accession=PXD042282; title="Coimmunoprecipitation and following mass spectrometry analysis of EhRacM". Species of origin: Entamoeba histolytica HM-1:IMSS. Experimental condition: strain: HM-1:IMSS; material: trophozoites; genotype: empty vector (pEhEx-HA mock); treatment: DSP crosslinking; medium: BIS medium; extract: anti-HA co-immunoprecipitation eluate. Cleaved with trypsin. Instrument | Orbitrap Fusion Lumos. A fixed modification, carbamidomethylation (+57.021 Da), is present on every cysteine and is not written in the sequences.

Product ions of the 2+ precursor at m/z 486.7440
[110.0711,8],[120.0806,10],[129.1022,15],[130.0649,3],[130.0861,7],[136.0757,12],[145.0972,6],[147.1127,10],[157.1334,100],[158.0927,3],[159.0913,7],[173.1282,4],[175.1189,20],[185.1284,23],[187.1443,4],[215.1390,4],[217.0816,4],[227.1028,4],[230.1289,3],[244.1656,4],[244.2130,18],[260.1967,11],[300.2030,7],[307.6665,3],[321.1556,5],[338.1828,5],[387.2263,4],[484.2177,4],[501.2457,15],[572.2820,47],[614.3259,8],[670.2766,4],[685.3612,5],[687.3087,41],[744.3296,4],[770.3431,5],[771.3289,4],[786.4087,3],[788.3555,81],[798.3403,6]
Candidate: AITDAYYR
Probability: 99%
Modified residues: none
Precursor mass error: +2.3 ppm
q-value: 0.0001
Taxon: Entamoeba histolytica
Labelled peaks: [(157.1334, "a2"), (788.3555, "y6"), (572.2820, "y4"), (687.3087, "y5"), (185.1284, "b2"), (175.1189, "y1"), (501.2457, "y3"), (136.0757, "Y immonium"), (338.1828, "y2"), (321.1556, "y2-NH3"), (770.3431, "y6-H2O"), (217.0816, "int TD"), (771.3289, "y6-NH3"), (670.2766, "y5-NH3"), (187.1443, "int IT-CO"), (215.1390, "int IT"), (484.2177, "y3-NH3"), (158.0927, "y1-NH3")]